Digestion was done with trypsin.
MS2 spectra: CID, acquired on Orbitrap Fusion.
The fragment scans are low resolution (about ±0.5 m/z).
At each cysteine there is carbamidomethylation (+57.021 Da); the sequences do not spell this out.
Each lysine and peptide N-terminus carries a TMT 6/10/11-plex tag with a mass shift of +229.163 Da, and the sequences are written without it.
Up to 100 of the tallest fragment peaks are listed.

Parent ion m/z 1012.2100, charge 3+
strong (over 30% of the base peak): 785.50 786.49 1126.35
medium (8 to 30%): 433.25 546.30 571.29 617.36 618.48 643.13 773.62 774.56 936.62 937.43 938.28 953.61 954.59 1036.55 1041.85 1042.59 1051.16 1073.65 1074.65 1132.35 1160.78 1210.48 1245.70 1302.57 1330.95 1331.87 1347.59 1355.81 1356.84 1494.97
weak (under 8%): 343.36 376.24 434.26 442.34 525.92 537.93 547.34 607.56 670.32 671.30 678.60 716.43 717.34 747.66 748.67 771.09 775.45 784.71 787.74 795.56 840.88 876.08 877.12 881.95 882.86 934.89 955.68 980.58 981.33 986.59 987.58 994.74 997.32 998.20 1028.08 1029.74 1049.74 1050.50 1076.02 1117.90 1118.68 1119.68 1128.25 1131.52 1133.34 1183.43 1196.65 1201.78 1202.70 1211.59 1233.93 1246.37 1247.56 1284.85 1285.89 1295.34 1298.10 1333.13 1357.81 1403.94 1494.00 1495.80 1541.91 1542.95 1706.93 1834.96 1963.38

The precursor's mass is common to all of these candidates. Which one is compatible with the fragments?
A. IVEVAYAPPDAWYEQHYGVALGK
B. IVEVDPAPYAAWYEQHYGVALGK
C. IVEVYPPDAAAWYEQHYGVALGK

Answer: B
Compare the matched b and y ions: 25 for A, 29 for B and 25 for C.

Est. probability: 99%
Fragment matches: 343.36 = b1 | 376.24 = y1 | 433.25 = y2 | 442.34 = b2 | 546.30 = y3 | 547.34 = y3 iso1 | 571.29 = b3 | 617.36 = y4 | 618.48 = y4 iso1 | 643.13 = b10^2+ | 678.60 = b11^2+ | 716.43 = y5 | 717.34 = y5 iso1 | 747.66 = y11^2+ | 773.62 = y6 | 774.56 = y6 iso1 | 785.50 = b5 | 786.49 = b5 iso1 | 876.08 = y13^2+ | 936.62 = y7 | 953.61 = b7 | 954.59 = b7 iso1 | 1041.85 = y16^2+ | 1073.65 = y8 | 1131.52 = b17^2+ | 1183.43 = y19^2+ | 1201.78 = y9 | 1202.70 = y9 iso1 | 1284.85 = b10 | 1285.89 = b10 iso1 | 1330.95 = y10 | 1331.87 = y10 iso1 | 1355.81 = b11 | 1356.84 = b11 iso1 | 1494.00 = y11 | 1494.97 = y11 iso1 | 1541.91 = b12